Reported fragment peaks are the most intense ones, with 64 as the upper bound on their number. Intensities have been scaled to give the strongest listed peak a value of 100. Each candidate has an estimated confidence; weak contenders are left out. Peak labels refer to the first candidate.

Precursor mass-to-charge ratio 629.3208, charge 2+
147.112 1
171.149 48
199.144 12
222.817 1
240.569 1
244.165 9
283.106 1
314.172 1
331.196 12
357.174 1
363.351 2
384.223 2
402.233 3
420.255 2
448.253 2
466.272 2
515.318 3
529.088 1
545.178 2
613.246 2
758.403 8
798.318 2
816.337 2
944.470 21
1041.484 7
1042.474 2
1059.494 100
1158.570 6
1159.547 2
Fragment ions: 147.112: y1 +K | 244.165: y2 +P | 331.196: y3 +S | 402.233: y4 +A | 515.318: y5 +L | 758.403: y7 +NE | 944.470: y9 +GE | 1059.494: y10 +D | 1158.570: y11 +V | 199.144: b2 +VV | 314.172: b3 +D | 384.223: y4-H2O | 1041.484: y10-H2O | 1042.474: y10-NH3 | 171.149: a2 | 357.174: int NEL
Peptide: VVDGENELASPK
Conf.: 0.99
Precursor error: +1.7 ppm | Backbone bonds with an ion: 9 of 11 | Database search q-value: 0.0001 | Neutral mass: 1256.627 Da | Residues the ladder does not order: G4-E5, N6-E7

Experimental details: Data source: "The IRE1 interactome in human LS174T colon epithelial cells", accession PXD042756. Sample from Homo sapiens. Sample details: strain: LS174T; material: colon epithelial cell line. Digestion enzyme: trypsin. The instrument was Q Exactive. These are deconvoluted peaks, so an ion of higher charge, the precursor included, can appear at its 1+ m/z.